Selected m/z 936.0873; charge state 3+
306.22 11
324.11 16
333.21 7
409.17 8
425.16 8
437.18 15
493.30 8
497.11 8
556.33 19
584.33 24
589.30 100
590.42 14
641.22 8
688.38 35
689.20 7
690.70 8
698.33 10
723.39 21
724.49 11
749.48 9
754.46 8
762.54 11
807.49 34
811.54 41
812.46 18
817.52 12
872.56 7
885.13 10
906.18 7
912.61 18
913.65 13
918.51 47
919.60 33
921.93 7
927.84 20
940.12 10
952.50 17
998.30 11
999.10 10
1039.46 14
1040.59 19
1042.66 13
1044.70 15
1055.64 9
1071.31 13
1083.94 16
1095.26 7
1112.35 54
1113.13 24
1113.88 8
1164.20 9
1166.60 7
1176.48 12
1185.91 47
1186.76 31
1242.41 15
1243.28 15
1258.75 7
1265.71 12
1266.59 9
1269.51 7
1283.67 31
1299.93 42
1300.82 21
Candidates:
  AHDLFGGLTGTDLQGFHSGGDTEC(cam)WK - 99%
Modifications: carbamidomethylation on C24
Precursor error: -1.9 ppm
Intensity explained: 39%
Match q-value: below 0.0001
Precursor neutral mass: 2805.240 Da
Order not shown by the fragments: A1-H2, L8-T9, G10-F16, G19-D21, T22-E23, W25-K26
Marked peaks: 306.22 b3-H2O; 324.11 b3; 333.21 y2; 437.18 b4; 493.30 y3; 556.33 a5; 584.33 b5; 698.33 b7; 723.39 y5; 724.49 y5 M+1; 811.54 b8 or y14^2+; 912.61 b9; 913.65 b9 M+1; 952.50 y8; 1039.46 y9; 1042.66 b21^2+ or a11; 1083.94 y20^2+ or b22-H2O^2+; 1112.35 y21^2+; 1176.48 y10; 1185.91 y22^2+; 1242.41 y23^2+; 1299.93 y24^2+

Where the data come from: The biological material was derived from Cutibacterium granulosum DSM 20700. Digestion: trypsin. Tandem mass spectra were obtained on Orbitrap Fusion Lumos by means of CID fragmentation. Fragment tolerance: 0.5 m/z.